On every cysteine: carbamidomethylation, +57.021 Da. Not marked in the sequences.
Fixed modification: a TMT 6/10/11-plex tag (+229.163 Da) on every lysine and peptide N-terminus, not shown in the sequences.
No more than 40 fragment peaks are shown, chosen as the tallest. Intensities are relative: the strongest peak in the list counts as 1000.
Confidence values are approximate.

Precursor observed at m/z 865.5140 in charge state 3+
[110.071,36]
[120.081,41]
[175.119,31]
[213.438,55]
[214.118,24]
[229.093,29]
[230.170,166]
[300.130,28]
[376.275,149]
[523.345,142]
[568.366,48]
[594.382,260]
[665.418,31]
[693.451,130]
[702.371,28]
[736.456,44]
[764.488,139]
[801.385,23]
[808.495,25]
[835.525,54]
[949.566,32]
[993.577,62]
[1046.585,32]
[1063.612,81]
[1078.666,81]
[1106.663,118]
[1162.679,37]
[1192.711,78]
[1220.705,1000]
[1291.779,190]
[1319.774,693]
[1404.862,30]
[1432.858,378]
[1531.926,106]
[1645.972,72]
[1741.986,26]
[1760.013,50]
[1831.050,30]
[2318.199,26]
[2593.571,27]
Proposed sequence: KEYGGLNVLVNNAAVAFK
Estimated probability: 99%
PTMs: only the fixed ones
Formula: C111[13C]12H199N26[15N]3O31
Error: +0.0 ppm
Share of listed intensity explained: 91%
Bond coverage: 13 of 17
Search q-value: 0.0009
From protein: Carbonyl reductase [NADPH] 3 (CBR3, O75828)
Residues: 79-96
Order taken from the database: K1-G5
Peak identities:
120.08,Imm-F
214.12,internal NV
229.09,internal NN
230.17,cleaved tag
300.13,internal NNA
376.28,y1
523.35,y2
594.38,y3
693.45,y4
764.49,y5
835.53,y6
949.57,y7
993.58,b5
1046.59,y8-NH3
1063.61,y8
1078.67,a6
1106.66,b6
1162.68,y9
1192.71,a7
1220.71,b7
1291.78,a8
1319.77,b8
1404.86,a9
1432.86,b9
1531.93,b10
1645.97,b11
1760.01,b12
1831.05,b13

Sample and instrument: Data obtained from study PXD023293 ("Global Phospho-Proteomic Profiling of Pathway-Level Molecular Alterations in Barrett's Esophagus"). Source species: Homo sapiens. Conditions of this sample: material: esophageal biopsy; multiplexed: Barrett's esophagus, paired adjacent normal and non-Barrett's control biopsies. The enzyme used for digestion was trypsin. Instrument | Q Exactive HF-X. Fragments with a clear isotope pattern were recalculated as singly charged ions.